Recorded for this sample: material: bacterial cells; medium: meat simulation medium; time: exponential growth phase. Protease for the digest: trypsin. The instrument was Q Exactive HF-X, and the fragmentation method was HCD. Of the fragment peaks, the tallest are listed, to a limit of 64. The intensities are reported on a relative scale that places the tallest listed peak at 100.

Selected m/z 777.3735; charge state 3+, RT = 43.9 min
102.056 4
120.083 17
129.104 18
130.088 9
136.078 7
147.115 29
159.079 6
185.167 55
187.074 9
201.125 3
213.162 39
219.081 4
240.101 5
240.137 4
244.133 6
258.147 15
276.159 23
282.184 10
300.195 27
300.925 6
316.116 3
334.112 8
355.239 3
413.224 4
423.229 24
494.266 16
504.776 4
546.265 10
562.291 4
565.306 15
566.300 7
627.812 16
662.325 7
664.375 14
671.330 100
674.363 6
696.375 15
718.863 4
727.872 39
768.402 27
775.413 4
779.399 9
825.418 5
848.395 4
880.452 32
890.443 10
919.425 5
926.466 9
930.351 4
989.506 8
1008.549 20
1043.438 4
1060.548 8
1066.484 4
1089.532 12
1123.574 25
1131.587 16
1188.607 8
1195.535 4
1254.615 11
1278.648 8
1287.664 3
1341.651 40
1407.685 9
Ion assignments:
147.115 y1 +K
696.375 y6
825.418 y7 +E
926.466 y8 +T
1089.532 y9 +Y
1188.607 y10 +V
1287.664 y11 +V
187.074 b2 +DA
316.116 b3 +E
930.351 b8
1043.438 b9 +I
129.104 y1-H2O
130.088 y1-NH3
159.079 a2
102.056 imm E
136.078 imm Y
Potential peptides: {"DAEQQDDQIVVYTEPSDLHK": "99%"}
Mods: none | Elemental formula: C99H152N26O39 | Bonds covered: 10 of 19 | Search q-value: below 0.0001 | Source protein: Probable transcriptional regulatory protein KII88_04035 (KII88_04035, A0AB35FZ36) | Taxon: Leuconostoc gelidum | Order not fixed by the main ion series: D1-A2, Q4-Q8, P15-H19
Probably mixed in: VLSMDKTDVAAFEK (2+), giving b2 213.162, y2 276.159, b3 300.195, y3 423.229, y4 494.266, b5 546.265, y5 565.306, y6 664.375, b6 674.363, b7 775.413, y7 779.399, y8 880.452, b8 890.443, b9 989.506, y9 1008.549, b10 1060.548, y10 1123.574, b11 1131.587, y11 1254.615, b12 1278.648, y12 1341.651